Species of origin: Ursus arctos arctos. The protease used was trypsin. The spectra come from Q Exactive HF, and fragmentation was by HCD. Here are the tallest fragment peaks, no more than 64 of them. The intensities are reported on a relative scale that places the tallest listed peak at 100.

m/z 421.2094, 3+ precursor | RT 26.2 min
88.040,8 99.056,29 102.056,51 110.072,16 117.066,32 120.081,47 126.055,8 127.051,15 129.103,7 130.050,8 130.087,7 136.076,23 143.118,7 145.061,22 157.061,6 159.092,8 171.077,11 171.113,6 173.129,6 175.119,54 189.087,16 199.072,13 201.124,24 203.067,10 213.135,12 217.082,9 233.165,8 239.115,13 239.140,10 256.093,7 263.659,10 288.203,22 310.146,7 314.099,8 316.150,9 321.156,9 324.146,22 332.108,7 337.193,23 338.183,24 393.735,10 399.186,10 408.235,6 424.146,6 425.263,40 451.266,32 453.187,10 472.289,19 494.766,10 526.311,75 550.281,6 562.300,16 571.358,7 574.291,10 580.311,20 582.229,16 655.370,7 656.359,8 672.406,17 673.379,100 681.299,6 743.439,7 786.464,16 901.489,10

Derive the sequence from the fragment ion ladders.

Converting the precursor at m/z 421.2094 (3+) to neutral mass gives 1260.606 Da.

y-ion ladder, read starting at the C-terminus, from H2O plus a proton (19.018):
y1 175.119: +156.101 = R
y2 288.203: +113.084 = L/I
y3 425.263: +137.060 = H
y4 526.311: +101.048 = T
y5 673.379: +147.068 = F
y6 786.464: +113.085 = L/I
y7 901.489: +115.025 = D
Last y ion to MH+: 360.12 = a stretch that the mass alone does not identify

That gives {360.12}DLFTHLR; these steps do not settle the rest. L = Leu or Ile.

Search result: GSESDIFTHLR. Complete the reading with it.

- GSES: calculated 360.128, observed 360.12
Peptide mass: 1260.610 Da (calculated).

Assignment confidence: 99%
Peak identities: immonium D at 88.040, immonium E at 102.056, immonium H at 110.072, a2 at 117.066, immonium F at 120.081, b2-H2O at 127.051, b2 at 145.061, y1 at 175.119, internal-SE-CO at 189.087, internal-SE-H2O at 199.072, internal-SD at 203.067, y3²⁺ at 213.135, internal-SE at 217.082, internal-TH at 239.115, b3-H2O at 256.093, y4²⁺ at 263.659, y2 at 288.203, internal-ESD-H2O at 314.099, internal-SDI at 316.150, internal-ESD at 332.108, y5²⁺ at 337.193, y6²⁺ at 393.735, y3-NH3 at 408.235, y3 at 425.263, y8²⁺ at 494.766, y4 at 526.311, y9-H2O²⁺ at 550.281, y5-H2O at 655.370, y5-NH3 at 656.359, y5 at 673.379, y6 at 786.464, y7 at 901.489